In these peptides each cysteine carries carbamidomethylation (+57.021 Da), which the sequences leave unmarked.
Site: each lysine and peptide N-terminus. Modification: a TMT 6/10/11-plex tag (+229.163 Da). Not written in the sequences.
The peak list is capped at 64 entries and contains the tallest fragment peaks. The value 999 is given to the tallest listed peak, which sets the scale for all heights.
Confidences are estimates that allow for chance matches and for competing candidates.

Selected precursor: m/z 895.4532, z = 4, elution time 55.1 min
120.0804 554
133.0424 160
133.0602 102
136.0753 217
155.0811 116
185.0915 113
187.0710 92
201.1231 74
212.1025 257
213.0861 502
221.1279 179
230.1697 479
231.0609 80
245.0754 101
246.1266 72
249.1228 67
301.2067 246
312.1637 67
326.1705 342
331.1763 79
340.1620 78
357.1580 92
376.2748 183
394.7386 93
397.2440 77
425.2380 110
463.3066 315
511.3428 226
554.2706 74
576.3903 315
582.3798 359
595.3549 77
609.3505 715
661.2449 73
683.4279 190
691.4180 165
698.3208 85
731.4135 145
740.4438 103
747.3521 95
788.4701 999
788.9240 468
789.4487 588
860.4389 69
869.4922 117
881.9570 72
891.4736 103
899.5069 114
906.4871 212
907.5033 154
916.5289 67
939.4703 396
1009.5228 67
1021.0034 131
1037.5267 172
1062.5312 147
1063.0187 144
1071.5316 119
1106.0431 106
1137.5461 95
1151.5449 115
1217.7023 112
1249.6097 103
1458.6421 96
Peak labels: immonium F 120.0804 | immonium C(cam) 133.0424 | immonium Y 136.0753 | internal-PD-CO 185.0915 | internal-GE 187.0710 | internal-LS 201.1231 | internal-PD 213.0861 | internal-TF-CO 221.1279 | cleaved tag 230.1697 | internal-ED 245.0754 | internal-TF 249.1228 | b1 301.2067 | internal-PDL 326.1705 | y1 376.2748 | y5(2+) 394.7386 | y2 463.3066 | y3 576.3903 | b7(2+) 609.3505 | internal-PFN[Deamidated]GED 661.2449 | y4 691.4180 | b9(2+) 731.4135 | b5 747.3521 | y5 788.4701 | b10(2+) 788.9240 | b6 860.4389 | b12(2+) 881.9570 | y6-NH3 899.5069 | y6 916.5289 | b13(2+) 939.4703 | b14(2+) 1021.0034 | b15-NH3(2+) 1063.0187 | b15(2+) 1071.5316 | b16(2+) 1151.5449 | b7 1217.7023 | b18-H2O(2+) 1249.6097
Top candidate: AGEMELKPFN[Deamidated]GEDYTCITFQPDLSK, secure, 98%
Modified residues: deamidation on N10; Elemental formula: C151[13C]12H251N32[15N]3O50S2; Theoretical neutral mass: 3577.7929 Da; Mass error: -2.6 ppm; Bond coverage: 17 of 24; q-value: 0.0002; From protein: DNA topoisomerase 2-alpha (TOP2A, P11388); Position in protein: 201-225; Protein's organism: Homo sapiens; Residues the ladder does not order: G2-E5, P8-F9, G11-E12, I17-F19

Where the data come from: The sample was obtained from Homo sapiens. Experimental condition: strain: SaOS-2; material: osteosarcoma cells; tmt mix: MST4 overexpression and empty vector control, three replicates each. Protein cleavage by trypsin. The spectra come from Orbitrap Fusion, and fragmentation was by HCD.